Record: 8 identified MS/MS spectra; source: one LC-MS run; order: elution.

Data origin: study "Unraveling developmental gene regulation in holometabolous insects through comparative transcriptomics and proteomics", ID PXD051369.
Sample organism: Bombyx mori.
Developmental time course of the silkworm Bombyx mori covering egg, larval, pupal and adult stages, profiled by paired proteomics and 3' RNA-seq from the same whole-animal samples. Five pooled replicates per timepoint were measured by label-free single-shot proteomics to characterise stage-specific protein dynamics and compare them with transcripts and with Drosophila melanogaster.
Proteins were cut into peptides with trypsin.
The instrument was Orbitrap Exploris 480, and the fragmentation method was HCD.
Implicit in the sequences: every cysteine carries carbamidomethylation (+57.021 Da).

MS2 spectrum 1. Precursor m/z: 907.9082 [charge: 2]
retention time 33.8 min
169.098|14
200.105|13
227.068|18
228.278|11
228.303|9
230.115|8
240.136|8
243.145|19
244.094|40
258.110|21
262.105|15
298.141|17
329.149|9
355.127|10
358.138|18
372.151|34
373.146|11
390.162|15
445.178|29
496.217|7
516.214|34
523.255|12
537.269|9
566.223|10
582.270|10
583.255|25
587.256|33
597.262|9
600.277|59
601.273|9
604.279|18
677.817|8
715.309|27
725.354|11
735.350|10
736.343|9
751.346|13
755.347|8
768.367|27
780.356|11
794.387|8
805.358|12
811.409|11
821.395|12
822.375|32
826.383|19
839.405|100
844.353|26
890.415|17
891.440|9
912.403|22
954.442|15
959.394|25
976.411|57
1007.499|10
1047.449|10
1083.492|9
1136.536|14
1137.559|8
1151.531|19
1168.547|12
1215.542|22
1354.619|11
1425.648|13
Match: NKNNEPAAPAEM[+15.9949]AAQEN (prob. 99%)
Mods: oxidation on M12; Bond coverage: 9 of 16; Protein: T-complex protein 1 subunit gamma (101744569, A0A8R1WM51); Species: Bombyx mori
Identified fragments: 169.098 [internal PA] | 200.105 [internal AQ] | 230.115 [internal QE-CO] | 240.136 [internal PAA] | 243.145 [b2] | 244.094 [y2-H2O] | 258.110 [internal QE] | 262.105 [y2] | 298.141 [internal EPA] | 329.149 [internal AQE] | 358.138 [internal NNE] | 372.151 [y3-H2O] | 390.162 [y3] | 445.178 [internal PAEM[+15.9949]] | 516.214 [internal PAEM[+15.9949]A] | 537.269 [internal PAAPAE] | 582.270 [b5-H2O] | 583.255 [b5-NH3] | 587.256 [internal PAEM[+15.9949]AA] | 600.277 [b5] | 677.817 [b13^2] | 751.346 [b7-NH3] | 768.367 [b7] | 811.409 [a8] | 821.395 [b8-H2O] | 822.375 [b8-NH3] | 839.405 [b8] | 959.394 [y9-NH3] | 976.411 [y9] | 1007.499 [b10] | 1047.449 [y10] | 1136.536 [b11] | 1151.531 [y12-CH4SO] | 1215.542 [y12] | 1354.619 [b13] | 1425.648 [b14]

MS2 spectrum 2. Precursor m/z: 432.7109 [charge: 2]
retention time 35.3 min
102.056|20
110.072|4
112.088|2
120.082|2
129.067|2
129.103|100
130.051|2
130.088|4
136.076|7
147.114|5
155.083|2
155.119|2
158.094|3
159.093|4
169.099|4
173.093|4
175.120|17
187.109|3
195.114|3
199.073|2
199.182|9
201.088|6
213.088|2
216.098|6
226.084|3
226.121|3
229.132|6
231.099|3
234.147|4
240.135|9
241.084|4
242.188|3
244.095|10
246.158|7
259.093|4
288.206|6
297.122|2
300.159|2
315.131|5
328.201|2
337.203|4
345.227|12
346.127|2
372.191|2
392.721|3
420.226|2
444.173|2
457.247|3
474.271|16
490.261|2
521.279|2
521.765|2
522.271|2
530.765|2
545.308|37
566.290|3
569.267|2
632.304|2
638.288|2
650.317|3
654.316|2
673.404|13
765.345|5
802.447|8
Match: VDETWSK (prob. 90%)
Mods: none; Bond coverage: 6 of 6; Protein: L-lactate dehydrogenase (LDH, A7LBQ0); Species: Bombyx mori
Identified fragments: 102.056 [E immonium] | 129.103 [y1-H2O] | 130.088 [y1-NH3] | 147.114 [y1] | 159.093 [W immonium] | 187.109 [a2] | 234.147 [y2] | 420.226 [y3] | 521.279 [y4] | 632.304 [y5-H2O] | 650.317 [y5] | 765.345 [y6]

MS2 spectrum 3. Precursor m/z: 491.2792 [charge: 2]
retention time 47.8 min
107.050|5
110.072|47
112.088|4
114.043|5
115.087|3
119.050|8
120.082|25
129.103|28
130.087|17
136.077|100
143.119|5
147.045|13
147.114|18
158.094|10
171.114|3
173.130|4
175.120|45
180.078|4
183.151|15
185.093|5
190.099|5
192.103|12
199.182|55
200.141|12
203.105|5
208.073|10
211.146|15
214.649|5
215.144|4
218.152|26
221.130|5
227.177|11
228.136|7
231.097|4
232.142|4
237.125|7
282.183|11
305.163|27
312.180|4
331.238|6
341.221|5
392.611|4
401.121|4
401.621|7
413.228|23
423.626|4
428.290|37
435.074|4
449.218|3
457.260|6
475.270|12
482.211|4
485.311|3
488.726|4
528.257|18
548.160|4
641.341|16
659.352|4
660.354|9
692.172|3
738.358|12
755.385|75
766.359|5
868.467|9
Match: LINLDTHR (prob. 99%)
Mods: none; Bond coverage: 7 of 7
Identified fragments: 110.072 [H immonium] | 112.088 [R-NH3 immonium] | 158.094 [y1-NH3] | 175.120 [y1] | 199.182 [a2] | 227.177 [b2] | 312.180 [y2] | 341.221 [b3] | 413.228 [y3] | 528.257 [y4] | 641.341 [y5] | 738.358 [y6-NH3] | 755.385 [y6] | 868.467 [y7]

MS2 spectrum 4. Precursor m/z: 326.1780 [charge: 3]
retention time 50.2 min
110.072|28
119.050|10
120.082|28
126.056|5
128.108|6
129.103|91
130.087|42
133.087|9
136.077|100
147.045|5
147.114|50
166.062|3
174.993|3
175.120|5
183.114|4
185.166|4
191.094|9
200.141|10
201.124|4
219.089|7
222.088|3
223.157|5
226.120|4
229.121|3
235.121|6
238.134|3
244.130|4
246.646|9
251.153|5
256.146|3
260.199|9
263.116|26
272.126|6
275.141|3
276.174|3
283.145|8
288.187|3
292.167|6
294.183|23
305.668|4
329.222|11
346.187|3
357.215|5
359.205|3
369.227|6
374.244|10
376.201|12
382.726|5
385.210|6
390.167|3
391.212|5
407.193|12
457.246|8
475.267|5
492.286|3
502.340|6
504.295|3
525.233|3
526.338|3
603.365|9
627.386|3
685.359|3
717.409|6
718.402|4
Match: YKDIYFK (prob. 95%)
Mods: none; Bond coverage: 5 of 6
Identified fragments: 120.082 [F immonium] | 129.103 [y1-H2O] | 130.087 [y1-NH3] | 136.077 [Y immonium] | 147.114 [y1] | 275.141 [b2-NH3] | 276.174 [y2-H2O] | 292.167 [b2] | 294.183 [y2] | 357.215 [internal KDI] | 390.167 [b3-NH3] | 407.193 [b3] | 457.246 [y3] | 685.359 [y5]

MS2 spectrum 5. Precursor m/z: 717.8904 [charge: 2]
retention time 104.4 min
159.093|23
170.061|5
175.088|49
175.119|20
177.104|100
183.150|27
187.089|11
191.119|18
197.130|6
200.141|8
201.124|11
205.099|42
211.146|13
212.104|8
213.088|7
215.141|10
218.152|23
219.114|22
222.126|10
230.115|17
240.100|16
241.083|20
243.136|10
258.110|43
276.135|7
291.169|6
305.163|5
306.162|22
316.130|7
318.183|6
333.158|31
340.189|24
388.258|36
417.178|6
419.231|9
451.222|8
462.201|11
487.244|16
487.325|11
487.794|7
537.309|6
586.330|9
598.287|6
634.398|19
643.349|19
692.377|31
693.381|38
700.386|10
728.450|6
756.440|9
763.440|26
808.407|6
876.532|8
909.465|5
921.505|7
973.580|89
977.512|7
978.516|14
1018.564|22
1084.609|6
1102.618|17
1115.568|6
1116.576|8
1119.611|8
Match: GFQEPIEFVGIAK (prob. 99%)
Mods: none; Bond coverage: 9 of 12; Protein: Ommochrome-binding protein (A0A8R1WIS7); Species: Bombyx mori
Identified fragments: 177.104 [a2] | 183.150 [internal PI-CO] | 187.089 [b2-H2O] | 200.141 [y2-H2O] | 201.124 [y2-NH3] | 205.099 [b2] | 211.146 [internal PI] | 215.141 [internal IE-CO] | 218.152 [y2] | 230.115 [internal QE-CO] | 240.100 [internal QE-H2O] | 243.136 [internal IE] | 258.110 [internal QE] | 276.135 [internal FQ] | 305.163 [a3] | 316.130 [b3-NH3] | 333.158 [b3] | 340.189 [internal EPI] | 388.258 [y4] | 462.201 [b4] | 487.325 [y5] | 586.330 [internal PIEFV] | 634.398 [y6] | 643.349 [internal PIEFVG] | 763.440 [y7] | 876.532 [y8] | 973.580 [y9] | 1084.609 [y10-H2O] | 1102.618 [y10]

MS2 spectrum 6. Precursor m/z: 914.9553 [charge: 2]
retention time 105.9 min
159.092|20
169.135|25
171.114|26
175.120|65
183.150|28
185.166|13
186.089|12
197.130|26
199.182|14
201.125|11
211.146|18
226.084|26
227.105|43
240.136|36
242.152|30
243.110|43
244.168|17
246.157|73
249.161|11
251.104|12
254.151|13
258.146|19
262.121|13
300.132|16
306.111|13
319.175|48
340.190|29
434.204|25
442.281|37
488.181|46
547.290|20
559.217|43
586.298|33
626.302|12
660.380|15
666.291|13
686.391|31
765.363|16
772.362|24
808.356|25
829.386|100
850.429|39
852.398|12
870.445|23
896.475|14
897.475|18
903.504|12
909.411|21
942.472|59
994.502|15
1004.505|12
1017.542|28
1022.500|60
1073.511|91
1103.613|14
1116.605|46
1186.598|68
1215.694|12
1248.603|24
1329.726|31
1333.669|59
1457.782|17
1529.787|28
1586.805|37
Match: NQGPVFLMIGGEGPADAR (prob. 99%)
Mods: none; Bond coverage: 11 of 17; Protein: Serine protease K12H4.7 (A0A8R2QY60); Species: Bombyx mori
Identified fragments: 175.120 [y1] | 226.084 [b2-NH3] | 243.110 [b2] | 246.157 [y2] | 254.151 [internal GPV] | 300.132 [b3] | 586.298 [y6] | 626.302 [b6-NH3] | 772.362 [y8] | 829.386 [y9] | 942.472 [y10] | 1073.511 [y11] | 1186.598 [y12] | 1333.669 [y13] | 1529.787 [y15] | 1586.805 [y16]

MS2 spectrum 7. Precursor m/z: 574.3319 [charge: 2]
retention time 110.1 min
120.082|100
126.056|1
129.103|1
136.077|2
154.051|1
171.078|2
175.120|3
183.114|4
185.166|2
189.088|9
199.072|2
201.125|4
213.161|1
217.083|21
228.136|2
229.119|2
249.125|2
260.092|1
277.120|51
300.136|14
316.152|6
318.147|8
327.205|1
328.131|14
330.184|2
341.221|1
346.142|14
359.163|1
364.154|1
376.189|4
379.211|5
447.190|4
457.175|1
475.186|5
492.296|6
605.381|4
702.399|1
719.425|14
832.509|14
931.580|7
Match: SEVLNLLGFR (prob. 99%)
Mods: none; Bond coverage: 7 of 9
Identified fragments: 120.082 [F immonium] | 175.120 [y1] | 185.166 [internal VL-CO] | 189.088 [a2] | 199.072 [b2-H2O] | 201.125 [internal EV-CO] | 213.161 [internal VL] | 217.083 [b2] | 228.136 [internal LN] | 229.119 [internal EV] | 316.152 [b3] | 327.205 [internal VLN] | 341.221 [internal LNL] | 379.211 [y3] | 492.296 [y4] | 605.381 [y5] | 702.399 [y6-NH3] | 719.425 [y6] | 832.509 [y7] | 931.580 [y8]

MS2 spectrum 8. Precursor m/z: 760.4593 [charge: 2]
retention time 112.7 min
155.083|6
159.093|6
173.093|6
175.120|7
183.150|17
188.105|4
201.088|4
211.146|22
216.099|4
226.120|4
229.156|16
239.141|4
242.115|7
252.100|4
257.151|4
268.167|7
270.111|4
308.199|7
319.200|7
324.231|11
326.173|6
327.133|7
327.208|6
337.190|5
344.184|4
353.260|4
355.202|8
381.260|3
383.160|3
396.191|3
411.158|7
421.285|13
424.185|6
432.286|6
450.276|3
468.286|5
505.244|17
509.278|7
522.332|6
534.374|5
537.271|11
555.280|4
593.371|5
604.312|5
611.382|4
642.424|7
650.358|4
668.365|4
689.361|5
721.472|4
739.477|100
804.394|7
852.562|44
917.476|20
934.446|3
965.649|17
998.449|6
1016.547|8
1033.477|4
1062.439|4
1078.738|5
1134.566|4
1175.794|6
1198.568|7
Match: EASGPLILPPIITAK (prob. 99%)
Mods: none; Bond coverage: 9 of 14; Protein: Beta-1,3-glucan-binding protein (Q9NL89); Species: Bombyx mori
Identified fragments: 155.083 [internal GP] | 173.093 [a2] | 183.150 [internal PL-CO] | 201.088 [b2] | 211.146 [internal PL] | 216.099 [internal ASG] | 242.115 [internal SGP] | 268.167 [internal GPL] | 270.111 [b3-H2O] | 308.199 [internal LPP] | 319.200 [y3] | 324.231 [internal PLI] | 327.133 [b4-H2O] | 355.202 [internal SGPL] | 421.285 [internal ILPP] | 424.185 [b5-H2O] | 432.286 [y4] | 522.332 [internal PPIIT] | 537.271 [b6-H2O] | 555.280 [b6] | 593.371 [internal PPIITA] | 642.424 [y6] | 650.358 [b7-H2O] | 668.365 [b7] | 721.472 [y7-H2O] | 739.477 [y7] | 852.562 [y8] | 965.649 [y9] | 1078.738 [y10] | 1175.794 [y11]